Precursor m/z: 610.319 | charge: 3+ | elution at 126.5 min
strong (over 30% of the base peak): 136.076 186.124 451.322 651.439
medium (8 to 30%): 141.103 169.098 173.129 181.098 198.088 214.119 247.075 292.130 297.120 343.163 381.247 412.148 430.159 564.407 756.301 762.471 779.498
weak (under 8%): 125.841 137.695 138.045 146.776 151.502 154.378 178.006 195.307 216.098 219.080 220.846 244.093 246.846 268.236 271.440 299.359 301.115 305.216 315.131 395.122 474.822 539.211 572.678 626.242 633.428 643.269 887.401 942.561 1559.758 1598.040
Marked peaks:
y1 +K(+304.21) 451.322
y2 +L 564.407
y3 +S 651.439
y4 +Q 779.498
y5 +Y 942.561
b2 +NV 214.119
b3 +E 343.163
b6 +GQD 643.269
b8 +ML 887.401
y3-H2O 633.428
y4-NH3 762.471
y4-H2O 2+ 381.247
b6-NH3 626.242
b7-H2O 756.301
a2 186.124
QS-H2O internal 198.088
QS internal 216.098
DM-CO internal 219.080
QD internal 244.093
DM internal 247.075
YQ internal 292.130
EGQ-H2O internal 297.120
GQD internal 301.115
EGQ internal 315.131
EGQD internal 430.159
Imm-Y 136.076
whole tag 305.216
Peptide matches:
#1 NVEGQDMLYQSLK(+304.21)	99%
Modified residues: a TMTpro tag on K13
Calculated monoisotopic mass: 1827.9361 Da
Explained intensity: 75%
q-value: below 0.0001
Precursor neutral mass: 1827.935 Da

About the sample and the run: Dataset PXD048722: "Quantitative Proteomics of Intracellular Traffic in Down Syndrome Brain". Material from Mus musculus was analysed. enzyme=trypsin. Instrument = Orbitrap Fusion.